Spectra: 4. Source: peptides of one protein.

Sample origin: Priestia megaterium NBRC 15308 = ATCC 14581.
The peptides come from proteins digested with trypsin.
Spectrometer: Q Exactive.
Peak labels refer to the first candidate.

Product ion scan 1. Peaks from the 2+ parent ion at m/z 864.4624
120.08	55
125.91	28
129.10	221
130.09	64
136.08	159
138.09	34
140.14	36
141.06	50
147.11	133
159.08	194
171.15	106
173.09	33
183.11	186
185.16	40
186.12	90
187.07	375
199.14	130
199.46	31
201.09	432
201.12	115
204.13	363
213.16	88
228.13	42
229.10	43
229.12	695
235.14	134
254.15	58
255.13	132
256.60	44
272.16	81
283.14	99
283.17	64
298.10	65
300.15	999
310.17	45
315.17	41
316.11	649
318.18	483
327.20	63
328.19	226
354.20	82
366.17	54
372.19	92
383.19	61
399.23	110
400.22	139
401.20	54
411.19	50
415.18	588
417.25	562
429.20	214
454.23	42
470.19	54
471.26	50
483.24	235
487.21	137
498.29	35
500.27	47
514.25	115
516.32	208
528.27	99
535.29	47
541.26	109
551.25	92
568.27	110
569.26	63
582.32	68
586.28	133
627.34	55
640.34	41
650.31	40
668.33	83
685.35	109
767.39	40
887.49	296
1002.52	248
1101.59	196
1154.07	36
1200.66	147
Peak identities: 129.10 is y1-H2O | 130.09 is y1-NH3 | 147.11 is y1 | 159.08 is int. DA-CO | 171.15 is int. VV-CO | 173.09 is int. AE-CO | 185.16 is int. LV-CO | 186.12 is y2-H2O | 187.07 is int. DA | 199.14 is int. VV | 201.09 is int. AE | 201.12 is a2 | 204.13 is y2 | 213.16 is int. LV | 228.13 is int. NL | 229.12 is b2 | 272.16 is a3 | 298.10 is int. DAE-H2O | 300.15 is b3 | 310.17 is int. EVV-H2O | 316.11 is int. DAE | 318.18 is y3 | 327.20 is int. NLV | 328.19 is int. EVV | 372.19 is int. GSNL | 399.23 is int. AEVV | 400.22 is y4-NH3 | 401.20 is a4 | 411.19 is b4-H2O | 415.18 is int. DAEV | 417.25 is y4 | 429.20 is b4 | 500.27 is a5 | 516.32 is y5 | 528.27 is b5 | 627.34 is b6 | 887.49 is y9 | 1002.52 is y10 | 1101.59 is y11 | 1200.66 is y12
Proposed peptides: {"LDAEVVVDGSNLVVNGK": "99%"}

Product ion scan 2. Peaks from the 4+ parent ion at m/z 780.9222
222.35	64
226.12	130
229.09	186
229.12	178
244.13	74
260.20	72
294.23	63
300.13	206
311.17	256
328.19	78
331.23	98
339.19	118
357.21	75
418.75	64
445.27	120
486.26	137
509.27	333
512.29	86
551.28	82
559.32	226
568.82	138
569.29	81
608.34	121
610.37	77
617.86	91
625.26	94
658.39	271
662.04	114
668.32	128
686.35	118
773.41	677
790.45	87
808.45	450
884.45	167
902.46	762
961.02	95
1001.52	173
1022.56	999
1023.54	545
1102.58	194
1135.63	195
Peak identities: 229.09 is int. NN | 229.12 is int. DL | 244.13 is int. DK | 260.20 is y2 | 300.13 is int. NNA | 311.17 is int. PNV | 331.23 is y3 | 357.21 is int. LDK | 445.27 is y4 | 486.26 is int. ELDK | 509.27 is b5 | 559.32 is y5 | 608.34 is b6 | 658.39 is y6 | 773.41 is y7 | 790.45 is b8-H2O | 808.45 is b8 | 884.45 is y8-H2O | 902.46 is y8 | 1001.52 is y9 | 1022.56 is b10 | 1102.58 is y10 | 1135.63 is b11
Proposed peptides: {"VPTPNVSLVDLVAELDKEVTVEDVNNALK": "99%"}

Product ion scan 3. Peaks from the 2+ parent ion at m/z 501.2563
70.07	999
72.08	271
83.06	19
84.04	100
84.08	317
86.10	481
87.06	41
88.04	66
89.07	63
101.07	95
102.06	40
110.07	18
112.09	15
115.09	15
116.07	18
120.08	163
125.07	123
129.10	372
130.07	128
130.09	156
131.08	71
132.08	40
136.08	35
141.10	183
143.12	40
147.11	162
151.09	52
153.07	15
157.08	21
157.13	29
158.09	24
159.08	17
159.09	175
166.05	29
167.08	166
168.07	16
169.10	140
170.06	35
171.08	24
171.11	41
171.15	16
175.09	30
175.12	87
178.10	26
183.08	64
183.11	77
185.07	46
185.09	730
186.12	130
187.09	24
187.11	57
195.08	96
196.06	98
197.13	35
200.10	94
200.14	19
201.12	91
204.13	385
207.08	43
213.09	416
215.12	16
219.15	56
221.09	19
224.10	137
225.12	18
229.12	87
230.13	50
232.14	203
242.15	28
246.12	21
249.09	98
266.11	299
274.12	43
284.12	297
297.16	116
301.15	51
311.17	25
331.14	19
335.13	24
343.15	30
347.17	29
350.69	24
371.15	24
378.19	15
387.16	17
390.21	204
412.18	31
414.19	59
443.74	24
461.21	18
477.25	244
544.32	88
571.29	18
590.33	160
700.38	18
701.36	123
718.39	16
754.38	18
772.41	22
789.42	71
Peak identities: 70.07 is Imm-P | 84.04 is Imm-Q-NH3 | 84.08 is Imm-K-NH3 | 86.10 is Imm-L/I | 88.04 is a1 | 101.07 is Imm-Q | 129.10 is y1-H2O | 130.09 is y1-NH3 | 141.10 is int. PA-CO | 147.11 is y1 | 159.09 is Imm-W | 169.10 is int. PA | 183.11 is int. LS-H2O | 185.09 is a2 | 186.12 is y2-H2O | 187.11 is y2-NH3 | 195.08 is b2-H2O | 200.10 is int. AQ | 201.12 is int. LS | 204.13 is y2 | 213.09 is b2 | 242.15 is int. QL | 246.12 is int. SW-CO | 266.11 is b3-H2O | 274.12 is int. SW | 284.12 is b3 | 297.16 is int. PAQ | 331.14 is int. SWG | 350.69 is y6-H2O²⁺ | 390.21 is y3 | 412.18 is b4 | 443.74 is y8²⁺ | 477.25 is y4 | 590.33 is y5 | 700.38 is y6-H2O | 701.36 is y6-NH3 | 718.39 is y6 | 789.42 is y7
Proposed peptides: {"DPAQLSWGK": "99%"}

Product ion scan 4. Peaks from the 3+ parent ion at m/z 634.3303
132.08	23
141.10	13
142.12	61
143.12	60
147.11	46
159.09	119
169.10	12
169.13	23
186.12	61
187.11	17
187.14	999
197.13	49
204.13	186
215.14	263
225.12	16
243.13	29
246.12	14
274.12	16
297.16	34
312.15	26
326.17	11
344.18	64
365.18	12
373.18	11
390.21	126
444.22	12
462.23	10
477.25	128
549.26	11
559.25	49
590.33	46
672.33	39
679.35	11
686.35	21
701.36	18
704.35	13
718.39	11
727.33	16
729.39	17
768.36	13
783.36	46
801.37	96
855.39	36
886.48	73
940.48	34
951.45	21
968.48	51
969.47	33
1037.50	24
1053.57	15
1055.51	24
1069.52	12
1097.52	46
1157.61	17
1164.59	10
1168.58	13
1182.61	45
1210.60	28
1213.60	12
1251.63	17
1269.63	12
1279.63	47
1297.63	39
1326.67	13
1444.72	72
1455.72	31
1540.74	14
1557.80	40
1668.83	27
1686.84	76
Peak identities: 141.10 is int. PA-CO | 147.11 is y1 | 159.09 is Imm-W | 169.10 is int. PA | 186.12 is y2-H2O | 187.11 is y2-NH3 | 187.14 is a2 | 197.13 is b2-H2O | 204.13 is y2 | 215.14 is b2 | 225.12 is int. IE-H2O | 243.13 is int. IE | 246.12 is int. SW-CO | 274.12 is int. SW | 297.16 is int. PAQ | 326.17 is b3-H2O | 344.18 is b3 | 373.18 is y3-NH3 | 390.21 is y3 | 444.22 is int. SAER | 477.25 is y4 | 590.33 is y5 | 679.35 is y12²⁺ | 701.36 is y6-NH3 | 704.35 is b13-NH3²⁺ | 718.39 is y6 | 886.48 is y8 | 1157.61 is y10 | 1444.72 is y13 | 1557.80 is y14 | 1668.83 is y15-H2O | 1686.84 is y15
Proposed peptides: {"TIEISAERDPAQLSWGK": "99%"}

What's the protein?
Glyceraldehyde-3-phosphate dehydrogenase (gap, A0AAX6BS42).

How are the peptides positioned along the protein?
LDAEVVVDGSNLVVNGK (54-70), TIEISAERDPAQLSWGK (71-87), DPAQLSWGK (79-87), VPTPNVSLVDLVAELDKEVTVEDVNNALK (234-262).

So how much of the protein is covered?
63/335 residues (19%).